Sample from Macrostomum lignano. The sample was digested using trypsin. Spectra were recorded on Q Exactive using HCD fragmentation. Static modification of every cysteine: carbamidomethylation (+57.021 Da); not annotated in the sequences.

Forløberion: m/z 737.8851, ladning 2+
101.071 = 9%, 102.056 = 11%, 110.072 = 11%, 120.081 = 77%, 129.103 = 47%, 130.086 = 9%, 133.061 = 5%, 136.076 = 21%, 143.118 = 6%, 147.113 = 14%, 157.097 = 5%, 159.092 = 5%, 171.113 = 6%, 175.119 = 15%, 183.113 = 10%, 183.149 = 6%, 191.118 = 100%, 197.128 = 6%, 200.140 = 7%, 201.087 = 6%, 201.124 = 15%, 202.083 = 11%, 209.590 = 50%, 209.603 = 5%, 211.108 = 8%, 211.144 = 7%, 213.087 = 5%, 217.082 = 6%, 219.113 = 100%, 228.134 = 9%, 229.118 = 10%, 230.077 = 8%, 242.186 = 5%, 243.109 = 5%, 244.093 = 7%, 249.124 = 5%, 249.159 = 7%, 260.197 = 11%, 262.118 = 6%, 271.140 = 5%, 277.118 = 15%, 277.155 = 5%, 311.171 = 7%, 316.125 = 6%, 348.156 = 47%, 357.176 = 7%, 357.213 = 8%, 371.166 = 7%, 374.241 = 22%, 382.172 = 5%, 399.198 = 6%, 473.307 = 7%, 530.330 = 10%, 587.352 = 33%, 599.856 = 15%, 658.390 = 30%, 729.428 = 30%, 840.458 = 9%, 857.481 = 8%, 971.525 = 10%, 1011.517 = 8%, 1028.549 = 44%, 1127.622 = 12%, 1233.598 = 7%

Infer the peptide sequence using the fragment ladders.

Since the precursor at m/z 737.8851 has charge 2+, its neutral mass is 1473.756 Da.

y series from the C-terminal end, starting value H2O + H+ (19.018):
y1 147.113: +128.095 = K
y2 260.197: +113.084 = L/I
y3 374.241: +114.044 = N
y4 473.307: +99.066 = V
y5 530.330: +57.023 = G
y6 587.352: +57.022 = G
y7 658.390: +71.038 = A
y8 729.428: +71.038 = A
y9 857.481: +128.053 = Q
y10 971.525: +114.044 = N
y11 1028.549: +57.024 = G
y12 1127.622: +99.073 = V
Delta mass, final y ion to intact peptide (MH+): 347.14 = residues not identified by this step

The b ladder begins at 1.007 (a proton) and is read from the N-terminus:
b2 219.113: +218.106 = a gap (could be A + F, in either order)
b3 348.156: +129.043 = E

That gives <218.106>EVGNQAAGGVNLK; these steps do not settle the rest. Mass does not tell L from I, so L stands for either.

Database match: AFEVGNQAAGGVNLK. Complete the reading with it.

AF accounts for the 218.106 gap (calc. 218.106).
Calculated mass 1473.758 Da; observed 1473.756 Da.

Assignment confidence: confident, 99%
Peak annotations: 191.118 is a2 | 219.113 is b2 | 120.081 is imm F | 348.156 is b3 | 129.103 is y1-H2O | 1028.549 is y11 | 587.352 is y6 | 729.428 is y8 | 658.390 is y7 | 374.241 is y3 | 277.118 is FE internal | 201.124 is EV-CO internal | 147.113 is y1 | 1127.622 is y12 | 102.056 is imm E | 260.197 is y2 | 530.330 is y5 | 229.118 is EV internal | 971.525 is y10 | 228.134 is NL internal | 101.071 is imm Q | 840.458 is y9-NH3 | 130.086 is y1-NH3 | 857.481 is y9 | 357.213 is y3-NH3 | 1011.517 is y11-NH3 | 211.108 is EV-H2O internal | 371.166 is GNQA internal | 200.140 is NL-CO internal | 473.307 is y4 | 399.198 is VGNQ internal | 243.109 is NQ internal | 157.097 is VG internal | 242.186 is y2-H2O | 271.140 is VGN internal | 249.124 is FE-CO internal